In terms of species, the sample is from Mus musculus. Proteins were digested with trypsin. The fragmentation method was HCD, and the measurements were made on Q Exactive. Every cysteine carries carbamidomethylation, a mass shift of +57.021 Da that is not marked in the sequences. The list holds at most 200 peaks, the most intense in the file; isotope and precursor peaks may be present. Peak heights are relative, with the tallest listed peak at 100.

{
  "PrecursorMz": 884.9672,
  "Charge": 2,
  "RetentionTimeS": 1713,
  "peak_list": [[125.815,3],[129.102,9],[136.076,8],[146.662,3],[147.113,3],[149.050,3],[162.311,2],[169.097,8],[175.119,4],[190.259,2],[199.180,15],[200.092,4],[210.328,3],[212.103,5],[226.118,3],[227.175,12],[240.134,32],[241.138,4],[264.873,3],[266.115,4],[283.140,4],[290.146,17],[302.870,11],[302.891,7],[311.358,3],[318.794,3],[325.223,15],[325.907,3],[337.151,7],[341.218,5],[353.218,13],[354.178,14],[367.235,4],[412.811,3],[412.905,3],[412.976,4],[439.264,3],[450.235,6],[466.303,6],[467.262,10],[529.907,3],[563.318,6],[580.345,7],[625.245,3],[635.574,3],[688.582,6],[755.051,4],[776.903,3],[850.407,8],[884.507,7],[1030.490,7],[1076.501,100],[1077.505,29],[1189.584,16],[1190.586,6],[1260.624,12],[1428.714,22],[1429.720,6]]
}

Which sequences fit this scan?
ILNPAAIPEGQFIDS[Formyl]R
Certainty: 90%
Close rivals: nothing close

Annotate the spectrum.
175.119 y1 | 290.146 y2 | 850.407 y7 | 1076.501 y9 | 1189.584 y10 | 1260.624 y11 | 1428.714 y13 | 227.175 b2 | 341.218 b3 | 580.345 b6 | 563.318 b6-17 | 199.180 a2 | 169.097 int. PA | 212.103 int. NP | 240.134 int. PAA | 283.140 int. NPA | 353.218 int. PAAI | 354.178 int. NPAA | 241.138 int. PAA isotope | 1077.505 y9 isotope | 1190.586 y10 isotope | 1429.720 y13 isotope

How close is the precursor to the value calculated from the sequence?
That is an error of +2.4 ppm, since the calculated m/z is 884.9651.

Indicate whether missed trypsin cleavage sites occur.
Missed cleavages: none.

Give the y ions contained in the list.
y1, y2, y7, y9, y10, y11 and y13.